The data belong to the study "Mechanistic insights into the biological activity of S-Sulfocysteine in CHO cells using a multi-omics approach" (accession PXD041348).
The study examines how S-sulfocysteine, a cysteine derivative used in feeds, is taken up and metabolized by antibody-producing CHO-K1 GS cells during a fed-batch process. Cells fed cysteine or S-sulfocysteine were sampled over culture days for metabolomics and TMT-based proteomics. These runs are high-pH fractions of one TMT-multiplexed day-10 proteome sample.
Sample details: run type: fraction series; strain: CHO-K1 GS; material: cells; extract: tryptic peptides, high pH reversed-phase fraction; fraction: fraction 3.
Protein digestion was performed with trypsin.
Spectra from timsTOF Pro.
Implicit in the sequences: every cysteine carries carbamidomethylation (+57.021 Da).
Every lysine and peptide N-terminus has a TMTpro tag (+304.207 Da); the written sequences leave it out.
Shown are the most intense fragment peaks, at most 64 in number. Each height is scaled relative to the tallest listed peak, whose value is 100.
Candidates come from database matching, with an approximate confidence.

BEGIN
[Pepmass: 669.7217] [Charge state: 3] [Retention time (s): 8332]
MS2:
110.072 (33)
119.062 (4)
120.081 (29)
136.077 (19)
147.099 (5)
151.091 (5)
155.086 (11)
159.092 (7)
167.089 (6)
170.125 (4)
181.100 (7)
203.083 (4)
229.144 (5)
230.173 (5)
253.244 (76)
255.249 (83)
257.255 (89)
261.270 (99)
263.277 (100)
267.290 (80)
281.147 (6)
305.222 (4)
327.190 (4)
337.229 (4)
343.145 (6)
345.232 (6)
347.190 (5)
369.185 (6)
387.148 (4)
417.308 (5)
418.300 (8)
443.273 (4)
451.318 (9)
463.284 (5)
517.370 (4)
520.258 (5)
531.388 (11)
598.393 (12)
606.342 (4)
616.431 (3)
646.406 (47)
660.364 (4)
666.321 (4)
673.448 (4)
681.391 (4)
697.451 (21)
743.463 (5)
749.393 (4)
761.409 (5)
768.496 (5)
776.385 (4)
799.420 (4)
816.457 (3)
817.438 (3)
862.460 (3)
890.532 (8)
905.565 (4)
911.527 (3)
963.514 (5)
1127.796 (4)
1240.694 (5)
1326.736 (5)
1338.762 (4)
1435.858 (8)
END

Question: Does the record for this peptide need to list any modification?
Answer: Negative.

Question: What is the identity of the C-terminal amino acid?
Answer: Lysine [K].

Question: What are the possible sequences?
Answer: LLDPFPDHAVFK 99%

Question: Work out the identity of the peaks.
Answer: 646.41 b3, 110.07 immonium H, 120.08 immonium F, 697.45 y3, 598.39 y2, 531.39 b2, 451.32 y1, 418.30 b1, 890.53 b5, 743.46 b4, 768.50 y4, 681.39 y9^2, 905.57 y5